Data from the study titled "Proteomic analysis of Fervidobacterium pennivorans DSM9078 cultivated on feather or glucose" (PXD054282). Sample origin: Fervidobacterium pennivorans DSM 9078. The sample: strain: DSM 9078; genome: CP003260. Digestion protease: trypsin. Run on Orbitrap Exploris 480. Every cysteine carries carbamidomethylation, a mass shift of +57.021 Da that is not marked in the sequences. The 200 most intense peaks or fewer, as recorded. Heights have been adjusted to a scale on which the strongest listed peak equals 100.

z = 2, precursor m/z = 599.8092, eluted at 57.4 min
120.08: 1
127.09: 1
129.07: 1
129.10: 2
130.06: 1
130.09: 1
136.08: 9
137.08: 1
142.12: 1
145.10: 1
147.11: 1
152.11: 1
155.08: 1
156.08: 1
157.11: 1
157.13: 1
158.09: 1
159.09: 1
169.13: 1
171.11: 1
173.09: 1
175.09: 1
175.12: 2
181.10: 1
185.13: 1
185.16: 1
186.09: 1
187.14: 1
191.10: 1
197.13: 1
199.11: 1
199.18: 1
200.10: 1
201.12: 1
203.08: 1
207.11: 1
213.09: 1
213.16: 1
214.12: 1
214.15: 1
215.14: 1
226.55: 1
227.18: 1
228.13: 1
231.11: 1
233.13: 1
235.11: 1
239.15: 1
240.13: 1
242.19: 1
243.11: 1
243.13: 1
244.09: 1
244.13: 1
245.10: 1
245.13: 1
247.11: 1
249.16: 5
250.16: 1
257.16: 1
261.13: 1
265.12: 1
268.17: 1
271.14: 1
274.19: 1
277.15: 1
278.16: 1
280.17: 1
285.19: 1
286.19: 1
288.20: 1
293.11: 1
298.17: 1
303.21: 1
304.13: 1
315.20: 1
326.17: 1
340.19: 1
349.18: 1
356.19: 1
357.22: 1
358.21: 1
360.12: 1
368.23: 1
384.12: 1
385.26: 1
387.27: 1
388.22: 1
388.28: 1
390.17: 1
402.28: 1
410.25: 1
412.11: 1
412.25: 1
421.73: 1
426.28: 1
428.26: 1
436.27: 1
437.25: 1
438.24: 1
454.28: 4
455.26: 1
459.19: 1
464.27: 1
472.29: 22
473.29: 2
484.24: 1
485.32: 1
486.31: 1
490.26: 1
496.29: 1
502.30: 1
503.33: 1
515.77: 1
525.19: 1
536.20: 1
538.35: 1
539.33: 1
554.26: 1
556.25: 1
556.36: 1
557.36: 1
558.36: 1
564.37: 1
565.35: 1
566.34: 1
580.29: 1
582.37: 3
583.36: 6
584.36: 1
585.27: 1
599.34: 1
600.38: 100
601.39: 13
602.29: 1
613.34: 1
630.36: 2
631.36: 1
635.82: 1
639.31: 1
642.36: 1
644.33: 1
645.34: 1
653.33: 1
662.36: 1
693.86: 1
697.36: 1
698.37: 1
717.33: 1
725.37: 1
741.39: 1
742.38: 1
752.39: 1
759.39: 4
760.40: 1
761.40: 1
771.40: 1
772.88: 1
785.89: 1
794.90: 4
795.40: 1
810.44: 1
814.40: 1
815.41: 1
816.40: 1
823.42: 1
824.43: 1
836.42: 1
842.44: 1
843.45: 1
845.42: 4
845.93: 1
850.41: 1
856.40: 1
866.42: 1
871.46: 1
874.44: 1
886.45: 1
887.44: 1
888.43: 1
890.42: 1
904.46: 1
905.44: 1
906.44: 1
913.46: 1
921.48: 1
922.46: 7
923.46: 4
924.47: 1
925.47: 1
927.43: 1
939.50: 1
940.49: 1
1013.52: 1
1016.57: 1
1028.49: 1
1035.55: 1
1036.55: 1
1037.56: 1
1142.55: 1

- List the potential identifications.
  - YLYEQDVLR	99%

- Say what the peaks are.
  175.12 y1 | 288.20 y2 | 387.27 y3 | 502.30 y4 | 630.36 y5 | 759.39 y6 | 922.46 y7 | 1035.55 y8 | 277.15 b2 | 157.11 y1-H2O | 158.09 y1-NH3 | 613.34 y5-NH3 | 741.39 y6-H2O | 742.38 y6-NH3 | 904.46 y7-H2O | 905.44 y7-NH3 | 249.16 a2 | 536.20 int YEQD | 136.08 imm Y | 137.08 imm Y 13C | 250.16 a2 13C | 278.16 b2 13C | 388.28 y3 13C | 631.36 y5 13C | 760.40 y6 13C | 906.44 y7-NH3 13C | 923.46 y7 13C | 924.47 y7 13C2 | 925.47 y7 13C3 | 1036.55 y8 13C | 1037.56 y8 13C2
Another precursor seems to contribute: AGAIAVYPM(+15.99)YK/2 at m/z 600.31, with 129.07 b2 | 147.11 y1 | 200.10 b3 | 554.26 y4 | 816.40 y6 | 887.44 y7